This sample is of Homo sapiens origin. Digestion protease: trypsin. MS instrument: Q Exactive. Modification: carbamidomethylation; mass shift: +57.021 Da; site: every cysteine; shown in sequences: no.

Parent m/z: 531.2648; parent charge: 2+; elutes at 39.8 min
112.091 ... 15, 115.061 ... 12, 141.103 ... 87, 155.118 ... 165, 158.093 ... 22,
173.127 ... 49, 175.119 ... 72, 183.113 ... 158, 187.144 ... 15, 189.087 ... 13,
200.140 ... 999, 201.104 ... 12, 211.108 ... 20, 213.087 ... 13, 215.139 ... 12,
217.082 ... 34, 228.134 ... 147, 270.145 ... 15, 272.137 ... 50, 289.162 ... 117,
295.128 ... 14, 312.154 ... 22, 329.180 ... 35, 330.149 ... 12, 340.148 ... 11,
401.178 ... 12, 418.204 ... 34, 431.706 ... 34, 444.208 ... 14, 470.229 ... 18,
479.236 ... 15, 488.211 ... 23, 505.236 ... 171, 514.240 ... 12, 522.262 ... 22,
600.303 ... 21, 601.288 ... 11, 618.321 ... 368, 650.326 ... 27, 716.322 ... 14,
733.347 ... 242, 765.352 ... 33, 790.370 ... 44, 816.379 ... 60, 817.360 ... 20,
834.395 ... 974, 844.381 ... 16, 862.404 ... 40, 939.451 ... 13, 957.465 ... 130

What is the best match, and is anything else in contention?
NITDLSENR (prob. 99%)

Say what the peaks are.
158.093 y1-NH3
175.119 y1
187.144 int(IT-CO)
189.087 int(TD-CO)
200.140 a2
211.108 b2-NH3
215.139 int(IT)
217.082 int(TD)
228.134 b2
272.137 y2-NH3
289.162 y2
312.154 b3-NH3
329.180 b3
401.178 y3-NH3
418.204 y3
444.208 b4
488.211 y4-NH3
505.236 y4
522.262 precursor-H2O++
601.288 y5-NH3
618.321 y5
716.322 y6-NH3
733.347 y6
816.379 y7-H2O
834.395 y7

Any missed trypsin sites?
No missed cleavages.